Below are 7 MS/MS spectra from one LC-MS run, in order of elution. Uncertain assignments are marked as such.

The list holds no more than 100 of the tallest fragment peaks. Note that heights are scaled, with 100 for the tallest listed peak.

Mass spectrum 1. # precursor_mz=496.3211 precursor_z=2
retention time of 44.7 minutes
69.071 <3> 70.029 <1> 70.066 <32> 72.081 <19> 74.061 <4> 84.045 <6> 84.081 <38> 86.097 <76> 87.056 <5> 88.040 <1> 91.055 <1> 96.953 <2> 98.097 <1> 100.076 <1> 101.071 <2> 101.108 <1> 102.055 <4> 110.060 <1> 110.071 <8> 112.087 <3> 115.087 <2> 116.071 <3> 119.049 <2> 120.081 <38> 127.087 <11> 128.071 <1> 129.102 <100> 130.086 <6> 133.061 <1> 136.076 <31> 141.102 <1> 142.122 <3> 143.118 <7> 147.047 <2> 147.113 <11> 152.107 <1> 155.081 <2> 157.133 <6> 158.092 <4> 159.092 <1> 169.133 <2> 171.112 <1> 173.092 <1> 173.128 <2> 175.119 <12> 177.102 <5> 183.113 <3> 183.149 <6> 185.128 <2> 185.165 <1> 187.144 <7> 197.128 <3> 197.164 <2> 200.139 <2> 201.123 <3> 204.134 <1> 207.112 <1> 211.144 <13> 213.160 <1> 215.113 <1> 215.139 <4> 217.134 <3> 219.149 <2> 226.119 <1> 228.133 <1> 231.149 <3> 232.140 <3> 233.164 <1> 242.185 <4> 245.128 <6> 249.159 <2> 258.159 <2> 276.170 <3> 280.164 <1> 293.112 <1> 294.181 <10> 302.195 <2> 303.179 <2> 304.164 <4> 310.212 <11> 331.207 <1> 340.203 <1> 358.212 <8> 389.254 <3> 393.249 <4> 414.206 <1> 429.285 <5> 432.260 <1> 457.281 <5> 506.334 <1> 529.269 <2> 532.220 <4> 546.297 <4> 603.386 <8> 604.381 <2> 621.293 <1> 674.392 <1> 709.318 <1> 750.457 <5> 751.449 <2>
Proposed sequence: IKFPLVFK
Match confidence: 55%
Next best: another sequence or form 45%
Peak assignments:
* 70.066 = immonium P
* 72.081 = immonium V
* 84.081 = immonium K-NH3
* 86.097 = immonium L/I
* 101.108 = immonium K
* 120.081 = immonium F
* 129.102 = y1-H2O
* 130.086 = y1-NH3
* 147.113 = y1
* 242.185 = b2
* 276.170 = y2-H2O
* 294.181 = y2
* 302.195 = y5^2+
* 310.212 = internal PLV
* 358.212 = internal FPL
* 389.254 = b3
* 393.249 = y3
* 457.281 = internal FPLV
* 506.334 = y4
* 603.386 = y5
* 750.457 = y6

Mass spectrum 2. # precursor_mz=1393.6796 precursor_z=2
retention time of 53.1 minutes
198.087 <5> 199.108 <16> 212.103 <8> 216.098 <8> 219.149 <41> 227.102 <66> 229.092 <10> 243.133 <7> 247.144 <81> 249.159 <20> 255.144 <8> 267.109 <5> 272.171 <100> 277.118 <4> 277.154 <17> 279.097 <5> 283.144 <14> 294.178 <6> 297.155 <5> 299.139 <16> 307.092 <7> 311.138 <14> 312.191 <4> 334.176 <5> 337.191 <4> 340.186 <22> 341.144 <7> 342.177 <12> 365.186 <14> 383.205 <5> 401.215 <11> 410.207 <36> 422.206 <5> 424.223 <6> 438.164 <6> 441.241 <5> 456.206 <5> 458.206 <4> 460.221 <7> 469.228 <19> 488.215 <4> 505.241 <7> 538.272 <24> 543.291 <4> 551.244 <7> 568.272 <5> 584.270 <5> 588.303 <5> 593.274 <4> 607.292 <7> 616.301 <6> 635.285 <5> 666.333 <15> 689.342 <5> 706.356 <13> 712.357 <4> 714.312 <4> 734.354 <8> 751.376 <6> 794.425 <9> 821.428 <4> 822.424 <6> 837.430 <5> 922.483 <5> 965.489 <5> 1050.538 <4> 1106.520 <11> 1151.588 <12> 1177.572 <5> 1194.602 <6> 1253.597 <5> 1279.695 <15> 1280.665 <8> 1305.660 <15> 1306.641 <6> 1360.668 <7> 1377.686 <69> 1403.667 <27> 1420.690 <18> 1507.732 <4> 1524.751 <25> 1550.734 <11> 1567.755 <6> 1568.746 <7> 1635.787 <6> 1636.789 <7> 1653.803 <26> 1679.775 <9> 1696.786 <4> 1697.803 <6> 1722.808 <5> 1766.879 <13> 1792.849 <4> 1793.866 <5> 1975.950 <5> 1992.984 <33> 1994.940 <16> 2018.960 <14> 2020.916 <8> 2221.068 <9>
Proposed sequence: none found

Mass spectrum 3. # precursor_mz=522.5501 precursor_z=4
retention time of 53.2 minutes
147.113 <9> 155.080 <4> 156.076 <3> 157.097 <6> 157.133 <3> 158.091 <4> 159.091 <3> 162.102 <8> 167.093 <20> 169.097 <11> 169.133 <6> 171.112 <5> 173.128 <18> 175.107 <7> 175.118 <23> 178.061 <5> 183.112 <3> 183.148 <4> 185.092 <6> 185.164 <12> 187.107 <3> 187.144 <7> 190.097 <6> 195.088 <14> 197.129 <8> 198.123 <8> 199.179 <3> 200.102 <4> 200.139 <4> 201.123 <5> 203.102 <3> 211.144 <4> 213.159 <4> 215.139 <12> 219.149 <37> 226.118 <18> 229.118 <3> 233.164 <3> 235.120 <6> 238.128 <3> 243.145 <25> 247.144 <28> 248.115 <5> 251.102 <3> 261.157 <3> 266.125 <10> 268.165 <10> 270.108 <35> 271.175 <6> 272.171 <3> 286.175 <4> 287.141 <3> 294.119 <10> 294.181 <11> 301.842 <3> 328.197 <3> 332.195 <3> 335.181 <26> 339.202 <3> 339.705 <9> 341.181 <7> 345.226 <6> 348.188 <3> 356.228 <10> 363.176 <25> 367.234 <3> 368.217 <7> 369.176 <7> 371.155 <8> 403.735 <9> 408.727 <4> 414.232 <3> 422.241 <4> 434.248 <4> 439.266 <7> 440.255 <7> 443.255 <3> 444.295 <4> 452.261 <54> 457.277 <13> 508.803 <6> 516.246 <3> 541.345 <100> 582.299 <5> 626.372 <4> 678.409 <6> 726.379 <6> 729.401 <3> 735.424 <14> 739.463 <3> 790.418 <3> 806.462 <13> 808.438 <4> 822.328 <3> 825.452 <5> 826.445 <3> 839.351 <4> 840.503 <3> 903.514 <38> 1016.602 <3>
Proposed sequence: [Carbamyl]-AKLTPGDVFVIPAGHPVAVR
Match confidence: 45%
Next best: AK[Carbamyl]LTPGDVFVIPAGHPVAVR 45%
Peak assignments (first sequence):
* 155.080 = internal PG
* 158.091 = y1-NH3
* 167.093 = internal GH-CO
* 169.097 = internal PA
* 169.133 = internal PV-CO
* 171.112 = internal VA
* 175.118 = y1
* 183.148 = internal IP-CO
* 185.164 = internal VI-CO
* 187.144 = internal LT-CO
* 195.088 = internal GH
* 197.129 = internal PV
* 211.144 = internal IP
* 213.159 = internal VI
* 215.139 = internal LT
* 219.149 = internal VF-CO
* 226.118 = b2-NH3
* 235.120 = internal HP
* 243.145 = b2
* 247.144 = internal VF
* 266.125 = internal AGH
* 268.165 = internal PVA
* 270.108 = internal PGD
* 271.175 = y5^2+
* 301.842 = y9^3+
* 328.197 = y3-NH3
* 339.202 = b3-NH3
* 339.705 = y6^2+
* 345.226 = y3
* 356.228 = b3
* 363.176 = internal PAGH
* 367.234 = internal PVAV
* 368.217 = y7^2+
* 369.176 = internal PGDV
* 371.155 = internal TPGD
* 403.735 = y8^2+
* 439.266 = b4-H2O
* 440.255 = b4-NH3
* 444.295 = y4
* 452.261 = y9^2+
* 457.277 = b4
* 508.803 = y10^2+
* 516.246 = internal PGDVF
* 541.345 = y5
* 678.409 = y6
* 726.379 = b7
* 735.424 = y7
* 806.462 = y8
* 825.452 = b8
* 903.514 = y9
* 1016.602 = y10

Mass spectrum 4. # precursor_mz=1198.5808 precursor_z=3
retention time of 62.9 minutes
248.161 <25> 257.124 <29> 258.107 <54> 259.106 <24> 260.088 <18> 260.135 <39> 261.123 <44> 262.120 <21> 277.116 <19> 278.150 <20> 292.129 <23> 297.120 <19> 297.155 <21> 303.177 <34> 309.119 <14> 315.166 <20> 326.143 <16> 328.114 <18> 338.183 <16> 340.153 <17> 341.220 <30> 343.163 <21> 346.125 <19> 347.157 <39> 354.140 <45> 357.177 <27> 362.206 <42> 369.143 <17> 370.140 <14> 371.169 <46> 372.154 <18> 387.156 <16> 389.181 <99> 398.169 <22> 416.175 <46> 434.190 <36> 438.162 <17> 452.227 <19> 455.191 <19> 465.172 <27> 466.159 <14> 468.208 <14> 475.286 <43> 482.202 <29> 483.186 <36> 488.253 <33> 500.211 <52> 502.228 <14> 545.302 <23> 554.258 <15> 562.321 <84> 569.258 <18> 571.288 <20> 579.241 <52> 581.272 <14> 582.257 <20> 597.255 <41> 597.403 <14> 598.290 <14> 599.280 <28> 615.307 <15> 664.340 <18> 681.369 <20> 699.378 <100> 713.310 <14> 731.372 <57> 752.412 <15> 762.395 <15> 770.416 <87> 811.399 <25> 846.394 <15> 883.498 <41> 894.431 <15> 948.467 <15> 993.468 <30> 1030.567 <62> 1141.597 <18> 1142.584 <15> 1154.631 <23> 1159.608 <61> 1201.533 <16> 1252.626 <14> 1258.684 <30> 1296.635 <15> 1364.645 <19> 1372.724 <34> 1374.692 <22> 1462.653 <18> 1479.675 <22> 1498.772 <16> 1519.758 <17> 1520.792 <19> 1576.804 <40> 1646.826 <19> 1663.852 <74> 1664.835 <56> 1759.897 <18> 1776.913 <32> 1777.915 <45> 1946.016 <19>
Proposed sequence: GGQQEVESEEQKEGNSVLSGFNVEFLAHSLNTK at M+2
Match confidence: 98%
Next best: none
Modifications: none
Formula: C153H239N43O57
Order not fixed by the main ion series: G1-Q4, E7-V17, G20-F21, T32-K33
Peak assignments:
* 248.161 = y2
* 257.124 = internal QQ
* 258.107 = internal QE
* 259.106 = internal GNS
* 262.120 = internal FN
* 277.116 = internal EF
* 292.129 = internal SGF
* 297.155 = internal KEG-H2O
* 315.166 = internal KEG
* 328.114 = internal ESE-H2O
* 338.183 = internal HSL
* 343.163 = internal NVE
* 346.125 = internal ESE
* 354.140 = b4-NH3
* 357.177 = internal QEV
* 362.206 = y3
* 371.169 = b4
* 452.227 = internal HSLN
* 475.286 = y4
* 482.202 = b5-H2O
* 483.186 = b5-NH3
* 500.211 = b5
* 545.302 = y5-NH3
* 562.321 = y5
* 571.288 = a6
* 581.272 = b6-H2O
* 582.257 = b6-NH3
* 599.280 = b6
* 681.369 = y6-H2O
* 699.378 = y6
* 752.412 = y7-H2O
* 770.416 = y7
* 883.498 = y8
* 1030.567 = y9
* 1141.597 = y10-H2O
* 1142.584 = y10-NH3
* 1159.608 = y10
* 1258.684 = y11
* 1372.724 = y12
* 1576.804 = y14
* 1646.826 = y15-NH3
* 1663.852 = y15
* 1759.897 = y16-NH3
* 1776.913 = y16
* 1777.915 = y16 isotope
* 1946.016 = y18-NH3

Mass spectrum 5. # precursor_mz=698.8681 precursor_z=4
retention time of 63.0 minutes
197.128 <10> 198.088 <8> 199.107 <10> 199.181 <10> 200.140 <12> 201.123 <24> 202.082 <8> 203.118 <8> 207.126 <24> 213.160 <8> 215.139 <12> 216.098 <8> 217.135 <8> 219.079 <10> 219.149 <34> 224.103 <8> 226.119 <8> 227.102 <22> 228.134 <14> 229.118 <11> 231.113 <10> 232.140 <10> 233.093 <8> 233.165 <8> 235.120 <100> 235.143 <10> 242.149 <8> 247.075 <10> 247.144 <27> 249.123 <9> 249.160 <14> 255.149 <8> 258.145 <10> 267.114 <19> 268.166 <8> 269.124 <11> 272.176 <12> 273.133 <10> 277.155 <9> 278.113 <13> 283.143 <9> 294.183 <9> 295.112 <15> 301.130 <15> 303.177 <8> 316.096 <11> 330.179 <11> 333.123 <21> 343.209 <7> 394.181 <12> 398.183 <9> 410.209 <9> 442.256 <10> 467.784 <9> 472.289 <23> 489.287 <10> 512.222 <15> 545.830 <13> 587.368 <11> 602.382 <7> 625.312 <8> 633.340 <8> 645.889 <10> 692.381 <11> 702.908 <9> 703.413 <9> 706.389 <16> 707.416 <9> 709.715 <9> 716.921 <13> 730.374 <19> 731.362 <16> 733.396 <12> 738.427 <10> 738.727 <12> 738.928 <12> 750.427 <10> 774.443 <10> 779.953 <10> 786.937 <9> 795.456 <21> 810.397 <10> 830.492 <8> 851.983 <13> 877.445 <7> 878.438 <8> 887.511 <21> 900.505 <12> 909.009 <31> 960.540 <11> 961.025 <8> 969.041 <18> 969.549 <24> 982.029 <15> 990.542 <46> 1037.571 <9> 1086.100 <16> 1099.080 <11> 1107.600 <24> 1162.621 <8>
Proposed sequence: NAM[Oxidation]FVPHYNLNANSIIYALK[Carbamyl]GRAR
Match confidence: 40%
Next best: NAM[Oxidation]FVPHYNLNANSILYALK[Carbamyl]GRAR 40%; another sequence or form 20%
Peak assignments (first sequence):
* 269.124 = b3-CH4SO
* 272.176 = y7^3+
* 316.096 = b3-NH3
* 333.123 = b3
* 394.181 = internal M[Oxidation]FV
* 398.183 = b7-H2O^2+
* 442.256 = y4-NH3
* 489.287 = y8^2+
* 545.830 = y9^2+
* 602.382 = y10^2+
* 625.312 = internal PHYNL
* 645.889 = y11^2+
* 702.908 = y12^2+
* 703.413 = y12^2+ isotope
* 706.389 = y18^3+
* 738.427 = y13^2+
* 738.727 = y19^3+
* 738.928 = y13^2+ isotope
* 786.937 = y14-NH3^2+
* 795.456 = y14^2+
* 851.983 = y15^2+
* 900.505 = y16-NH3^2+
* 909.009 = y16^2+
* 960.540 = y8-NH3
* 982.029 = y17-NH3^2+
* 990.542 = y17^2+
* 1099.080 = y19-NH3^2+
* 1107.600 = y19^2+

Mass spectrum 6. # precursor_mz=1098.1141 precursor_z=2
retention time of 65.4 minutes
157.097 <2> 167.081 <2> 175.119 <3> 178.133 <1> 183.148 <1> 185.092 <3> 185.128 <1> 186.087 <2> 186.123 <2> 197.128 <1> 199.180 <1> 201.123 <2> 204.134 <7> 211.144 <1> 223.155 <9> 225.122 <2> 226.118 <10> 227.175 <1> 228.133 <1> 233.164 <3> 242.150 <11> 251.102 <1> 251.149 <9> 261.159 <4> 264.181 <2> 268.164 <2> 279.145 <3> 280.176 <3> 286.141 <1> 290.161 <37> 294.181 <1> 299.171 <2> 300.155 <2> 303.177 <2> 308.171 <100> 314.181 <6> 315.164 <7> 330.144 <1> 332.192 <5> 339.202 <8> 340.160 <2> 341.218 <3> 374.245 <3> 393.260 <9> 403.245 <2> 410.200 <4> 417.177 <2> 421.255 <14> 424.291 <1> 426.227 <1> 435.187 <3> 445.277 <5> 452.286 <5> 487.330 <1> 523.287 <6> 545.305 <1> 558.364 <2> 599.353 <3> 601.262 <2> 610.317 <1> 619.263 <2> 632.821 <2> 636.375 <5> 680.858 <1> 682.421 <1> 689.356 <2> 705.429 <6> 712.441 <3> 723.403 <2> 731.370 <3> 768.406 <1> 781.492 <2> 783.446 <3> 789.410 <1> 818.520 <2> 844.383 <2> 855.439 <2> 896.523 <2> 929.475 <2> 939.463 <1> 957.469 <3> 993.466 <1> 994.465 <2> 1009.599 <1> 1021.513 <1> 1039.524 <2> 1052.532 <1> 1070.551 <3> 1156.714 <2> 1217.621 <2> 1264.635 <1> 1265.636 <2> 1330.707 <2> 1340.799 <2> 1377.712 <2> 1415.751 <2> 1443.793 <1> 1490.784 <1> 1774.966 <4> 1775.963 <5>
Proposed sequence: GLHLPSYSPSPQLIFIIQGK
Match confidence: 99%
Next best: none
Modifications: none
Formula: C104H163N25O27
Order not fixed by the main ion series: G1-H3, P5-Y7, P9-S10, P11-Q12, G19-K20
Peak assignments:
* 157.097 = internal PS-CO
* 167.081 = internal PS-H2O
* 183.148 = internal LP-CO
* 185.092 = internal PS
* 186.087 = internal QG
* 186.123 = y2-H2O
* 199.180 = internal LI-CO
* 204.134 = y2
* 211.144 = internal LP
* 223.155 = internal LH-CO
* 226.118 = internal PQ
* 227.175 = internal LI
* 233.164 = internal IF-CO
* 242.150 = internal QL
* 251.102 = internal SY
* 251.149 = internal LH
* 261.159 = internal IF
* 280.176 = a3
* 290.161 = b3-H2O
* 299.171 = internal IQG
* 308.171 = b3
* 314.181 = y3-H2O
* 315.164 = y3-NH3
* 332.192 = y3
* 339.202 = internal PQL
* 374.245 = internal LIF
* 393.260 = a4
* 403.245 = b4-H2O
* 421.255 = b4
* 435.187 = internal PSYS
* 445.277 = y4
* 452.286 = internal PQLI
* 487.330 = internal LIFI
* 523.287 = internal PSPQL
* 558.364 = y5
* 599.353 = internal PQLIF
* 632.821 = b12^2+
* 636.375 = internal PSPQLI
* 680.858 = b13-NH3^2+
* 689.356 = b13^2+
* 705.429 = y6
* 712.441 = internal PQLIFI
* 768.406 = b7
* 818.520 = y7
* 855.439 = b8
* 1021.513 = b10-H2O
* 1039.524 = b10
* 1156.714 = y10
* 1264.635 = b12
* 1265.636 = b12 isotope
* 1340.799 = y12
* 1377.712 = b13
* 1490.784 = b14
* 1774.966 = y16
* 1775.963 = y16 isotope

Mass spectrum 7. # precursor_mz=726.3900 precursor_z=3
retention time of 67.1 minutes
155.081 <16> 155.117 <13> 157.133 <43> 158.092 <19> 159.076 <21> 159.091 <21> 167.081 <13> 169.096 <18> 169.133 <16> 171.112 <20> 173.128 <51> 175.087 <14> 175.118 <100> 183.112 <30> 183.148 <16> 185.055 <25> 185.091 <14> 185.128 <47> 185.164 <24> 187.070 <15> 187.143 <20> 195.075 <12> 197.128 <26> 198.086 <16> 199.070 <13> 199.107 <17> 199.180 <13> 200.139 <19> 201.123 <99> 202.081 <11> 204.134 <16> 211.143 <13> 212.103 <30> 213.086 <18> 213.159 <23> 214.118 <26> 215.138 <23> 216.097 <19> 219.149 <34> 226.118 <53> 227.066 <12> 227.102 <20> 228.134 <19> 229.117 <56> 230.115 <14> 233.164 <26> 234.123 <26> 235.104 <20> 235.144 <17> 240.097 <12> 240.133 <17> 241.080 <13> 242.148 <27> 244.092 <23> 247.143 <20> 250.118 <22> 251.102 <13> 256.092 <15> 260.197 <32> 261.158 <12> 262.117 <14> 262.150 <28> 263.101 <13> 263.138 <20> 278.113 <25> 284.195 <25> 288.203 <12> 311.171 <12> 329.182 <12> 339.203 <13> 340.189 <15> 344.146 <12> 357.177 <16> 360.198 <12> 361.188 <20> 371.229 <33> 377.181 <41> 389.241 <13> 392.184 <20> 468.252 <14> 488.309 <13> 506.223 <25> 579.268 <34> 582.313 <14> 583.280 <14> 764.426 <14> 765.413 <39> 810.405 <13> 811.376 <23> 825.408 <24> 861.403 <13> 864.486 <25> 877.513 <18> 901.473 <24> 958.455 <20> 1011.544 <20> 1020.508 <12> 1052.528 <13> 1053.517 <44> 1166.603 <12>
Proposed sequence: KN[Deamidated]PQLQDLDIFVNYVEIK
Match confidence: 40%
Next best: KNPQLQ[Deamidated]DLDIFVNYVEIK 30%; KNPQ[Deamidated]LQDLDIFVNYVEIK 25%
Peak assignments (first sequence):
* 226.118 = b2-H2O
* 227.102 = b2-NH3
* 260.197 = y2
* 371.229 = y3-H2O
* 389.241 = y3
* 488.309 = y4
* 582.313 = b5
* 765.413 = y6
* 825.408 = b7
* 864.486 = y7
* 1011.544 = y8
* 1053.517 = b9
* 1166.603 = b10

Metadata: The digestion used trypsin. Tandem mass spectra were obtained by HCD.